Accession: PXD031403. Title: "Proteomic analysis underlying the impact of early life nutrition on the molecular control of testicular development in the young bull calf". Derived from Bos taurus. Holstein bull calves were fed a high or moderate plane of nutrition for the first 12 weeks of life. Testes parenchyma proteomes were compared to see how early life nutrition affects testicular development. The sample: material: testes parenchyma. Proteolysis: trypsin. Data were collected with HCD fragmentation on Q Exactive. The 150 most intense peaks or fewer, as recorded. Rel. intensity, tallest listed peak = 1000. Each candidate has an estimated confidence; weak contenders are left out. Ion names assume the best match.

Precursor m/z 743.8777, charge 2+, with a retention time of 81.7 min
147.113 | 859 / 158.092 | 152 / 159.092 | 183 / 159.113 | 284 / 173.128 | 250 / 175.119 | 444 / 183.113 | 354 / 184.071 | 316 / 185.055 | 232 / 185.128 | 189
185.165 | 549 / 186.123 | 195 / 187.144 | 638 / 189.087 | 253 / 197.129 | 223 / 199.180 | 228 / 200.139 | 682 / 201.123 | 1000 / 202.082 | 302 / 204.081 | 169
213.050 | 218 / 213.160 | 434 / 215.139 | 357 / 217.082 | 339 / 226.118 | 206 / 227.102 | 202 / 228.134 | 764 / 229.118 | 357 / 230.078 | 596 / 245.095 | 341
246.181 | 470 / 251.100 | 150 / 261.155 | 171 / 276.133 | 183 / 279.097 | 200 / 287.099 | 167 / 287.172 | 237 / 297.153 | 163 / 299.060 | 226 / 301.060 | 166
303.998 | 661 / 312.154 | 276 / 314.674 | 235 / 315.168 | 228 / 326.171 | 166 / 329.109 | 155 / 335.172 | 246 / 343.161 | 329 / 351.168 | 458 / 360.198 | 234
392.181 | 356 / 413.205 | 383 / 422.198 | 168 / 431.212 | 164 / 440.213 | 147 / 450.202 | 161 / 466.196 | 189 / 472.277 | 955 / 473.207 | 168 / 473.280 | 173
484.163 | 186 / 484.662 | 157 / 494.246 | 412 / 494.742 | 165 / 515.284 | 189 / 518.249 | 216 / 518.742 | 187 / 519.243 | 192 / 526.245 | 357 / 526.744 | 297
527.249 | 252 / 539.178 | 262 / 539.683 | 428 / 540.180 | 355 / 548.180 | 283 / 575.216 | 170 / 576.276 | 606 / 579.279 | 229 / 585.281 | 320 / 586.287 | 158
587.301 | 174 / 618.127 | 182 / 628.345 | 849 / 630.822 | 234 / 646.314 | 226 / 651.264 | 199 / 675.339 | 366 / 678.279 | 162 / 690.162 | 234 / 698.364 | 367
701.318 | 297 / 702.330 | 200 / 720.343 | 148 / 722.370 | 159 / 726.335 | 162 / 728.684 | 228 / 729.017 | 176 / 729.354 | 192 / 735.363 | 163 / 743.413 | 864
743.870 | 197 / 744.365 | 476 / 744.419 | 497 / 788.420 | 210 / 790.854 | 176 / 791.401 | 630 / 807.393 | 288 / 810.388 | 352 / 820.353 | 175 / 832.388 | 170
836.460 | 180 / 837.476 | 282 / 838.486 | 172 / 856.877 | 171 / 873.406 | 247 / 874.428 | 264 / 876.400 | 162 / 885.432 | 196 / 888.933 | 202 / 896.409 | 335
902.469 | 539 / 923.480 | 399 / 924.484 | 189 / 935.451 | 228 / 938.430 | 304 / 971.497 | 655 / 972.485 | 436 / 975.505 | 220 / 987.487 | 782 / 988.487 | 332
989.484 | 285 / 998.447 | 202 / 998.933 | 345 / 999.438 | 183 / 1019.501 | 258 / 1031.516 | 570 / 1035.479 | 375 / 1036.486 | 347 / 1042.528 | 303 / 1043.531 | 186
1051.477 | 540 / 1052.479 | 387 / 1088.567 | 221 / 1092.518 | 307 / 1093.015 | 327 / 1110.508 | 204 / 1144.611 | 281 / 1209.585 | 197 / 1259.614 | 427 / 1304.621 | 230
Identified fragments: 175.119 (y1) | 360.198 (y3) | 576.276 (y5) | 675.339 (y6) | 788.420 (y7) | 902.469 (y8) | 1031.516 (y9) | 1144.611 (y10) | 1259.614 (y11) | 228.134 (b2) | 343.161 (b3) | 585.281 (b5) | 158.092 (y1-NH3) | 885.432 (y8-NH3) | 1110.508 (b10-NH3) | 200.139 (a2) | 315.168 (a3) | 735.363 (parent-NH3(2+)) | 586.287 (b5 isotope)
Best hit: NLDLENLVTDANR
Estimated confidence: 0.99
Calculated mass: 1485.7423 Da; Error: -1.0 ppm; Backbone bonds with an ion: 9 of 12; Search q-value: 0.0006; Specificity: one end was not made by the enzyme